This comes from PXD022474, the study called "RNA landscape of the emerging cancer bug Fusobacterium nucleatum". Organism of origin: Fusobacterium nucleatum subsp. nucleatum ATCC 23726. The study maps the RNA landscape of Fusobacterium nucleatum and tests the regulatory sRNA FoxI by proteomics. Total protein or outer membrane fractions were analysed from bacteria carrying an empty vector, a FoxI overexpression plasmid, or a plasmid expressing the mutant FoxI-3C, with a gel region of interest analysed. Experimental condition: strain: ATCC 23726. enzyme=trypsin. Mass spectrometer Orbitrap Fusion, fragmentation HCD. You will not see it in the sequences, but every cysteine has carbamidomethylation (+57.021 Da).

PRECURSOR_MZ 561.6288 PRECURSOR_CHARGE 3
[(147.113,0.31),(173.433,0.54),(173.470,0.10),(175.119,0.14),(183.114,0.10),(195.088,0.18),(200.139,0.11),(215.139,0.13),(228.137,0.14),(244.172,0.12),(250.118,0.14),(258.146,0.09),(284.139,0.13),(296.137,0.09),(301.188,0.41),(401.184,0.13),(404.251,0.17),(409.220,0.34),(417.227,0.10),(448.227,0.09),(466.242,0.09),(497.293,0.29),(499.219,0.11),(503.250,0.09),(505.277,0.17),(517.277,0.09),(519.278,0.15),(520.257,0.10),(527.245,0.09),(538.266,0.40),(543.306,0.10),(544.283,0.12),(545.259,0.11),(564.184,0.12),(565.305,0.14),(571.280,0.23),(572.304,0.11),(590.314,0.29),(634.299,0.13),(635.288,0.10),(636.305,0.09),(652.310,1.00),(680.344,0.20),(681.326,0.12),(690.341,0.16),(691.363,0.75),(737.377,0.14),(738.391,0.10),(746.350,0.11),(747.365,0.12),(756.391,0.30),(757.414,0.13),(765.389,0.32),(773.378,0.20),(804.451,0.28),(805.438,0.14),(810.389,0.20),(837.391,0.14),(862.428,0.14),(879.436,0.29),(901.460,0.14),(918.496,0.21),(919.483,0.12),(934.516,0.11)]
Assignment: HGTIENLNITADKEK [almost certain]
PTMs: none | Molecular formula: C71H119N21O26 | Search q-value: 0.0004 | Precursor neutral mass: 1681.865 Da | Order not shown by the fragments: H1-G2, K13-E14
Peak assignments:
[(147.113,0.31) [y(1)],(173.433,0.54) [unknown],(173.470,0.10) [unknown],(175.119,0.14) [unknown],(183.114,0.10) [unknown],(195.088,0.18) [b(2)],(200.139,0.11) [unknown],(215.139,0.13) [int TI],(228.137,0.14) [unknown],(244.172,0.12) [unknown],(250.118,0.14) [unknown],(258.146,0.09) [y(2)-H2O],(284.139,0.13) [unknown],(296.137,0.09) [b(3)],(301.188,0.41) [unknown],(401.184,0.13) [unknown],(404.251,0.17) [y(3)],(409.220,0.34) [b(4)],(417.227,0.10) [unknown],(448.227,0.09) [unknown],(466.242,0.09) [unknown],(497.293,0.29) [unknown],(499.219,0.11) [unknown],(503.250,0.09) [unknown],(505.277,0.17) [unknown],(517.277,0.09) [unknown],(519.278,0.15) [y(4)],(520.257,0.10) [b(5)-H2O],(527.245,0.09) [unknown],(538.266,0.40) [b(5)],(543.306,0.10) [unknown],(544.283,0.12) [unknown],(545.259,0.11) [unknown],(564.184,0.12) [unknown],(565.305,0.14) [unknown],(571.280,0.23) [unknown],(572.304,0.11) [y(5)-H2O],(590.314,0.29) [y(5)],(634.299,0.13) [b(6)-H2O],(635.288,0.10) [b(6)-NH3],(636.305,0.09) [unknown],(652.310,1.00) [b(6)],(680.344,0.20) [unknown],(681.326,0.12) [unknown],(690.341,0.16) [unknown],(691.363,0.75) [y(6)],(737.377,0.14) [unknown],(738.391,0.10) [unknown],(746.350,0.11) [unknown],(747.365,0.12) [unknown],(756.391,0.30) [unknown],(757.414,0.13) [unknown],(765.389,0.32) [b(7)],(773.378,0.20) [unknown],(804.451,0.28) [y(7)],(805.438,0.14) [unknown],(810.389,0.20) [unknown],(837.391,0.14) [unknown],(862.428,0.14) [unknown],(879.436,0.29) [b(8)],(901.460,0.14) [y(8)-NH3],(918.496,0.21) [y(8)],(919.483,0.12) [unknown],(934.516,0.11) [unknown]]